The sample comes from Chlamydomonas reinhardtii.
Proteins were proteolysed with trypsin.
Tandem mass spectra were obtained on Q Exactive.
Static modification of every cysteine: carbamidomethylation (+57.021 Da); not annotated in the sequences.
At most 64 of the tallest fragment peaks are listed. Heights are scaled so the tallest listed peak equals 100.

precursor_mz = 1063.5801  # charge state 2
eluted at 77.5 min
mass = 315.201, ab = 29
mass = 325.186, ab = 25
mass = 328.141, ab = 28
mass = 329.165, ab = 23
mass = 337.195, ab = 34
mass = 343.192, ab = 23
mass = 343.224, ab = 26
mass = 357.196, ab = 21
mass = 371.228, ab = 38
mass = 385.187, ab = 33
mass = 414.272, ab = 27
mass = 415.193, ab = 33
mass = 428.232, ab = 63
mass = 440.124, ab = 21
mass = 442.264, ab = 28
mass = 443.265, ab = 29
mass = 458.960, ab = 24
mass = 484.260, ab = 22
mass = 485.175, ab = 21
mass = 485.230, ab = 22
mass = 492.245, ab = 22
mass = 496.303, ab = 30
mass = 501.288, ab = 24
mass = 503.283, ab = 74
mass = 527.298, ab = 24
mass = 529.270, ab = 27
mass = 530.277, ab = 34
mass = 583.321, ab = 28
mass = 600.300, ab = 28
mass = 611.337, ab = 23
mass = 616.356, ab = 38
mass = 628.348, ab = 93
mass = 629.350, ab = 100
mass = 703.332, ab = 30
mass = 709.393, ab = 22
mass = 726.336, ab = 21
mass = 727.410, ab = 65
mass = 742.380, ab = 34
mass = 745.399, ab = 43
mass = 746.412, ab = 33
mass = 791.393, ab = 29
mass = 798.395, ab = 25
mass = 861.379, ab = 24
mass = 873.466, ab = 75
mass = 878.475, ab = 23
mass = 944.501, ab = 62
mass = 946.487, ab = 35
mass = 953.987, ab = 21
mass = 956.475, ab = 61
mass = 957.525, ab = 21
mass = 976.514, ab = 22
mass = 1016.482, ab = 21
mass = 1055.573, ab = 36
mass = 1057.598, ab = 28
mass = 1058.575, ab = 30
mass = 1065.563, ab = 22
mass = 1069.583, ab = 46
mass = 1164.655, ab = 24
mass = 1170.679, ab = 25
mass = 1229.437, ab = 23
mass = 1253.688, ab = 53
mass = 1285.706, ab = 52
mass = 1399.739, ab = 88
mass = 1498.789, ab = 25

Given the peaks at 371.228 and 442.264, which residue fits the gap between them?
Peak-to-peak difference 71.036; matches alanine (A), residue mass 71.037.

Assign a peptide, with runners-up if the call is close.
1. VVTAAWVNDLLAQELDQLK	99%

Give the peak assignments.
628.35 b6; 1399.74 y12; 873.47 y7; 503.28 y4; 727.41 b7; 944.50 y8; 956.48 b9; 1253.69 b12; 1285.71 y11; 1069.58 b10; 745.40 y6; 371.23 b4; 616.36 y5; 1057.60 y9; 442.26 b5; 414.27 a5; 1498.79 y13; 1170.68 y10; 1164.66 b11-H2O; 878.48 y15++; 709.39 b7-H2O

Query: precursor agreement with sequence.
Calculation gives m/z 1063.5782, hence an error of +1.8 ppm.